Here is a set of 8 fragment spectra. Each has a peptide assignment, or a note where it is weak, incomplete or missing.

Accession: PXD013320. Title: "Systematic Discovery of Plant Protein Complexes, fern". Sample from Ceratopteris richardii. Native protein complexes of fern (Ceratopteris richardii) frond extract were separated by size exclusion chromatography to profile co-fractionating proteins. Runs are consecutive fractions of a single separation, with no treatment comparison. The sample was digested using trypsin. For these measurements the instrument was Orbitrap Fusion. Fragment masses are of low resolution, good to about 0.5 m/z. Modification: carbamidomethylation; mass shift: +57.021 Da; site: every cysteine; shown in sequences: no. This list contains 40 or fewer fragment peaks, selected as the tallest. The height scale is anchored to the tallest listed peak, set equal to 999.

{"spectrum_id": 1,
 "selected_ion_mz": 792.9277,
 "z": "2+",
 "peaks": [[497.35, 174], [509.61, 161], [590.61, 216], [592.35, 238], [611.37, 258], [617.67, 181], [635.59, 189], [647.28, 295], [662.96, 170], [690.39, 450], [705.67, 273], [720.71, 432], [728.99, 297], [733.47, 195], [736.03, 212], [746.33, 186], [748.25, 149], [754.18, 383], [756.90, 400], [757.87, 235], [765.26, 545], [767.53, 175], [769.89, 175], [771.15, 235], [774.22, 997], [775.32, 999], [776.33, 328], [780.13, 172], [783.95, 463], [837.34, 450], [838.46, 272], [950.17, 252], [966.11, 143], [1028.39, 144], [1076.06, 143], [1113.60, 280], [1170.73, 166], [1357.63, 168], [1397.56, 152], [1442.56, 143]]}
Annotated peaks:
ion	m/z
y6	690.39
y7 +M(+15.99)	837.34
y9 +YI	1113.60
b7	748.25
precursor-H2O(2+)	783.95
y7 13C	838.46
Candidate sequences:
- SASLLYIM(+15.99)PLFASR, 50%
- something unlisted, 50%

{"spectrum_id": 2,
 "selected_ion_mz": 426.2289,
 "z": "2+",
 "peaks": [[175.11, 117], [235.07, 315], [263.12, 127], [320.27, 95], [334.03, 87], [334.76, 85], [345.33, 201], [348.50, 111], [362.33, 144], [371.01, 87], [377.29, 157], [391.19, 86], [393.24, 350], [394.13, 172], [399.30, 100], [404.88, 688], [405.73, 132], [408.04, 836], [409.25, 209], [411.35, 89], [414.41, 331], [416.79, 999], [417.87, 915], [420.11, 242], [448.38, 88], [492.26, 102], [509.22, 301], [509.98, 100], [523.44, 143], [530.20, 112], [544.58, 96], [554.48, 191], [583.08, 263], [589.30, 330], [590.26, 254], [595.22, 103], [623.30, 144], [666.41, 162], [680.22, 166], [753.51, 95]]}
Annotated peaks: -
Candidate sequences: not identified

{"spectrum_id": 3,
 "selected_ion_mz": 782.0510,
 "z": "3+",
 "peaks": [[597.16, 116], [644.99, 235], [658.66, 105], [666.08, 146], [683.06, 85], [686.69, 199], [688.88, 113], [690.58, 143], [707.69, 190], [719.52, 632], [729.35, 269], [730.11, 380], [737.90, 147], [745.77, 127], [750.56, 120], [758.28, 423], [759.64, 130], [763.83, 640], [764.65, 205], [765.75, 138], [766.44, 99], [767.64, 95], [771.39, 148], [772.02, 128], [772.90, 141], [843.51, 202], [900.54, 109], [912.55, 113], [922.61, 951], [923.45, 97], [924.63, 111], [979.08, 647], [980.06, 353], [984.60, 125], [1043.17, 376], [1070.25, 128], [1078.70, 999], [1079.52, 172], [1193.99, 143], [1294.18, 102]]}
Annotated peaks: -
Candidate sequences: unidentified

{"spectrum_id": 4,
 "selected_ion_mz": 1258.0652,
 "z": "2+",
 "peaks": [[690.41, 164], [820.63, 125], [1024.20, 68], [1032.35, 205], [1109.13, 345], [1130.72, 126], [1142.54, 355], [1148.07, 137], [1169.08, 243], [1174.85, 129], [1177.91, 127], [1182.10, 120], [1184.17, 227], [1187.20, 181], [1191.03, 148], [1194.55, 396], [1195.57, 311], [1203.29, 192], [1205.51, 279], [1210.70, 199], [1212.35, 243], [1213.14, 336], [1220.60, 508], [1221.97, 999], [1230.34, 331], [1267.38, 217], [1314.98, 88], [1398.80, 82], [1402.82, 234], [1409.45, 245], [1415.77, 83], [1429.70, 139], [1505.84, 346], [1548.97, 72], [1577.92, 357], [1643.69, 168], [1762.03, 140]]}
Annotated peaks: -
Candidate sequences: unassigned

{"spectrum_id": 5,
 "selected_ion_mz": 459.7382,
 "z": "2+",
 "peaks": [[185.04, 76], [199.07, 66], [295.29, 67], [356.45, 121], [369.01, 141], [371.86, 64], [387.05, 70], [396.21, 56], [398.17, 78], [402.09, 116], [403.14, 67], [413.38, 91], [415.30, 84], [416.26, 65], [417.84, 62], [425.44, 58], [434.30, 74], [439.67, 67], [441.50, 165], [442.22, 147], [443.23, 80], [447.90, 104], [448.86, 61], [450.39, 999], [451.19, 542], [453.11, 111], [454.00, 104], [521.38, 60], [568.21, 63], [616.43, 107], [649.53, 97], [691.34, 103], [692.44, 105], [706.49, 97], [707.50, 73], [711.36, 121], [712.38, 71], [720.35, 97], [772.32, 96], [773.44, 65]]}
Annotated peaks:
ion	m/z
y4	521.38
y5 +Q	649.53
y6 +G	706.49
b4	398.17
b7 +QVF	772.32
a2	185.04
precursor-H2O(2+)	450.39
Candidate sequences:
- DPGQQVFK, 75%
- something unlisted, 25%

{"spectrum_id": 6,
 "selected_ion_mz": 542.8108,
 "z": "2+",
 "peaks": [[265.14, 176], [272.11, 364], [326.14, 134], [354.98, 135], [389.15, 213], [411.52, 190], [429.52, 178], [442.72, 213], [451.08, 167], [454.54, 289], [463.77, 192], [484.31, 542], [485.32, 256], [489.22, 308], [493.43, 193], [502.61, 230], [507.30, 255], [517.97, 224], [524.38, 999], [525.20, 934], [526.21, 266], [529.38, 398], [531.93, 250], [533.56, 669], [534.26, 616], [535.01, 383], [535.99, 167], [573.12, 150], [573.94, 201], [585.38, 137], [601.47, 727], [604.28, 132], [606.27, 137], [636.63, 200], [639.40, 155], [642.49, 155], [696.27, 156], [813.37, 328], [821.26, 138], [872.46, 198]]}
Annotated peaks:
ion	m/z
y2 +PR	272.11
y4 +PD	484.31
y6 +IV	696.27
b3 +LFQ	389.15
b5 +IV	601.47
b7 +PD	813.37
precursor-H2O(2+)	533.56
Candidate sequences:
- LFQIVPDPR, 35%
- something unlisted, 65%

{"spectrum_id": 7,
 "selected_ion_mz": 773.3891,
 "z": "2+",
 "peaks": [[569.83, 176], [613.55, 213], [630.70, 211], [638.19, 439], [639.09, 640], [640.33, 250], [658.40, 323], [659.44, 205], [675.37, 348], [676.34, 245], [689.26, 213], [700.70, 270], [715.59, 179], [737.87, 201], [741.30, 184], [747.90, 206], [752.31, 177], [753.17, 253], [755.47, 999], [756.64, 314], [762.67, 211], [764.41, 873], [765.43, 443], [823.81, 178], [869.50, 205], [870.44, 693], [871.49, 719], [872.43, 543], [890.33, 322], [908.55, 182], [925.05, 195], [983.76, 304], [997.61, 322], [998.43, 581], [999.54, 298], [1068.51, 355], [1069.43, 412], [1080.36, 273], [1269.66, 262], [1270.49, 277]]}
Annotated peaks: -
Candidate sequences: not identified

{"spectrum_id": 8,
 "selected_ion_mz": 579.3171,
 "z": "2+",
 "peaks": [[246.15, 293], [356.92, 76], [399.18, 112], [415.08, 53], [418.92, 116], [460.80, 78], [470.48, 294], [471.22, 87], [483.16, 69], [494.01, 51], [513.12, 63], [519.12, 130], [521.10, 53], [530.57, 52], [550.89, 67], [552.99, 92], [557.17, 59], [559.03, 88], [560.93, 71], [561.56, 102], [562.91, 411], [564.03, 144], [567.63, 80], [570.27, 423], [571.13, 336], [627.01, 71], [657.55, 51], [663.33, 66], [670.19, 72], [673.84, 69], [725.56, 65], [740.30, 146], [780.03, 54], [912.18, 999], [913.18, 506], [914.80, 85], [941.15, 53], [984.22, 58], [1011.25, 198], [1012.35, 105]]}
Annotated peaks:
ion	m/z
y2 +VK	246.15
b5	627.01
b6 +L	740.30
b7(2+) +G	399.18
b8 +D	912.18
b9 +V	1011.25
y5-H2O	513.12
y9-NH3	984.22
b7-NH3	780.03
a3	356.92
a4	471.22
precursor-H2O(2+)	570.27
b8 13C	913.18
b9 13C	1012.35
Candidate sequences:
- RVENQLGDVK, 60%
- something unlisted, 40%